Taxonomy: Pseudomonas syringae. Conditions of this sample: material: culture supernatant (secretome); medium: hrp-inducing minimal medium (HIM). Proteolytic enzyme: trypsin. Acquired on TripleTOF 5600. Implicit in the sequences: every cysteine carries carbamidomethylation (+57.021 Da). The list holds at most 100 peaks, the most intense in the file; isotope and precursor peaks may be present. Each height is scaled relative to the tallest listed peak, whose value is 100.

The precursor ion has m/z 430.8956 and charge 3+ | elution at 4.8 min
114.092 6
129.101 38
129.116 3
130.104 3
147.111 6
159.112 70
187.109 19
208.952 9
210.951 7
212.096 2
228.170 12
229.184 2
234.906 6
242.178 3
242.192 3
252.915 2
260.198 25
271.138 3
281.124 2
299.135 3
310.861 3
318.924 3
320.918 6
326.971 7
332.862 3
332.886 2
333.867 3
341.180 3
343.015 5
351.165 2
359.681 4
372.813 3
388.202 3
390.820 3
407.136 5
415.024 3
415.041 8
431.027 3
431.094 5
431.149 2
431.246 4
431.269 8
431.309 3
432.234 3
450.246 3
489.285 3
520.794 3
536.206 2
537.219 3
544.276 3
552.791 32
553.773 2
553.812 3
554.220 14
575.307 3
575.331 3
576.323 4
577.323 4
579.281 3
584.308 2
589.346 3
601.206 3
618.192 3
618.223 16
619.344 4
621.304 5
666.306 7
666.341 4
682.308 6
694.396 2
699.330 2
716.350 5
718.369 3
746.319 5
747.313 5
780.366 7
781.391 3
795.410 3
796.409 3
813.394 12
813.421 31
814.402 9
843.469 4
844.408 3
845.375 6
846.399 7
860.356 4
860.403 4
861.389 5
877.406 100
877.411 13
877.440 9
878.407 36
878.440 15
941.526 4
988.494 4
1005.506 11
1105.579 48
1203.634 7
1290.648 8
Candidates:
#1 SVVKPNSM[+15.9949]GDIK | 0.99
Chemical formula: C54H95N15O19S; Matched intensity: 33%; Bond coverage: 9 of 11; From protein: OmpA family protein (YA0595_07895, A0AAW4DW74); Protein's organism: Pseudomonas syringae
Fragment ions: 129.101 (y1-H2O); 130.104 (y1-H2O iso1); 147.111 (y1); 159.112 (a2); 187.109 (b2); 260.198 (y2); 281.124 (internal PNS-H2O); 299.135 (internal PNS); 520.794 (y10-CH4SO^2); 544.276 (y10-NH3^2); 552.791 (y10^2); 579.281 (y5); 618.223 (internal PNSM[+15.9949]GD); 666.306 (y6); 694.396 (b7-H2O); 780.366 (y7); 877.411 (y8); 988.494 (y9-NH3); 1005.506 (y9); 1203.634 (y11)